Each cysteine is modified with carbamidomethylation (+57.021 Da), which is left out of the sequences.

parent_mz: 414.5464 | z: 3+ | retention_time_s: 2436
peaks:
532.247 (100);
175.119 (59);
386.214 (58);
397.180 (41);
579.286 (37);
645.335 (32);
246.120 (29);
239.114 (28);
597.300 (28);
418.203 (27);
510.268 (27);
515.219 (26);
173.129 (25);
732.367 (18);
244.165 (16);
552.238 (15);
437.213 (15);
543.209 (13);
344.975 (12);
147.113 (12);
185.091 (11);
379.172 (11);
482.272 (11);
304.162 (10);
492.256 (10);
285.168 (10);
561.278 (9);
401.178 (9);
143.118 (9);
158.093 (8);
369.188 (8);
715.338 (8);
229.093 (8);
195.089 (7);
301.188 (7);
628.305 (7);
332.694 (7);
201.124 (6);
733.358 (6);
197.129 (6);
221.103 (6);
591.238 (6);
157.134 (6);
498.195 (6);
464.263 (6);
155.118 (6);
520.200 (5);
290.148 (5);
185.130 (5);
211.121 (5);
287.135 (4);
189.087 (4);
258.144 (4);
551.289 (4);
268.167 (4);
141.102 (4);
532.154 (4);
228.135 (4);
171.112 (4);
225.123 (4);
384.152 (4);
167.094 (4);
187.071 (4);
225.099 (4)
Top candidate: HTTGLSLNNER
Reliability: 0.99
Lower-ranked matches: none
Mods: none
Elemental formula: C50H84N18O19
Precursor error: +1.1 ppm
Matched intensity: 65%
Bond coverage: 8 of 10
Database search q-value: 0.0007
Protein's organism: Rattus norvegicus
Observed mass: 1240.617 Da
Peptide ends: one end was not made by the enzyme
Order not shown by the fragments: H1-T2, T3-G4
Interpreted peaks: y4 at 532.247, y1 at 175.119, b4 at 397.180, b6-H2O at 579.286, y5 at 645.335, b2 at 239.114, b6 at 597.300, y3 at 418.203, b5 at 510.268, y4-NH3 at 515.219, internal LS-CO at 173.129, y6 at 732.367, b4-H2O at 379.172, a5 at 482.272, y2 at 304.162, b5-H2O at 492.256, y3-NH3 at 401.178, internal GL-CO at 143.118, y1-NH3 at 158.093, a4 at 369.188, y6-NH3 at 715.338, internal NN at 229.093, y5-NH3 at 628.305, internal LS at 201.124, b2-H2O at 221.103, b6-H2O++ at 290.148, a2 at 211.121, y2-NH3 at 287.135, internal GLS at 258.144, internal LN at 228.135, internal GL at 171.112

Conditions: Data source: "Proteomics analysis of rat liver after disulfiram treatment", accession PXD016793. The sample originates from Rattus norvegicus. Sample details: strain: Sprague-Dawley; material: liver; treatment: none (standard diet alone); dose: 0 mg/kg body weight; medium: standard diet; time: 12 weeks. Digestion was done with trypsin. Note that the data were acquired on Q Exactive with HCD fragmentation.